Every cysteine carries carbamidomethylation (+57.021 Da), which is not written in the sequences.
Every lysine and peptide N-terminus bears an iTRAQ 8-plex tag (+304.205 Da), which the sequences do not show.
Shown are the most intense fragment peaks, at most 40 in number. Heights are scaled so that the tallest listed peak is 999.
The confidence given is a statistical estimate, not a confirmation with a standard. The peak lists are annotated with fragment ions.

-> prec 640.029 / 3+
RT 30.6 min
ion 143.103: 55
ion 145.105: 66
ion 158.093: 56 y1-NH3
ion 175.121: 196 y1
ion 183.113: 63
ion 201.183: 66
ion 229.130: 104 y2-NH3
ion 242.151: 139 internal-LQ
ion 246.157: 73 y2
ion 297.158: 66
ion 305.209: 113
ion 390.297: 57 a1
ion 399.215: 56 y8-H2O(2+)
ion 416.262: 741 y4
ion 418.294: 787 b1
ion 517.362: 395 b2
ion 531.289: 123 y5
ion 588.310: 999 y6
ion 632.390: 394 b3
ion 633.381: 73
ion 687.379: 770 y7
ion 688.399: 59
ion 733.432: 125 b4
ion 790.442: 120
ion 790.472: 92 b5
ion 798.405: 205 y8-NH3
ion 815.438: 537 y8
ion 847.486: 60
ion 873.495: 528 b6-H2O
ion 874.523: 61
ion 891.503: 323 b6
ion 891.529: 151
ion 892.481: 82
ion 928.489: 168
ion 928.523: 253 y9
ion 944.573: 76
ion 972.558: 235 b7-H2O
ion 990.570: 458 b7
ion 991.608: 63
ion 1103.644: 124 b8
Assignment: IVN(deam)TGTVLQVGDGIAR 99%
Mods: deamidation on N3 | Formula: C76[13C]7H144N23[15N]O27 | Cleavages seen: 14 of 15 | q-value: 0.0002 | Measured neutral mass: 1917.065 Da

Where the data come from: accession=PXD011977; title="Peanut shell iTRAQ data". The sample was taken from Arachis hypogaea. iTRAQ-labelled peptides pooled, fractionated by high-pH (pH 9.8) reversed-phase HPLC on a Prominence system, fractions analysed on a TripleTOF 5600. Sample details: run type: fraction series; material: shell; extract: high-pH reversed-phase peptide fraction; itraq channels: mixed treatment conditions. Proteins were cut into peptides with trypsin. Mass spectrometer used: TripleTOF 5600.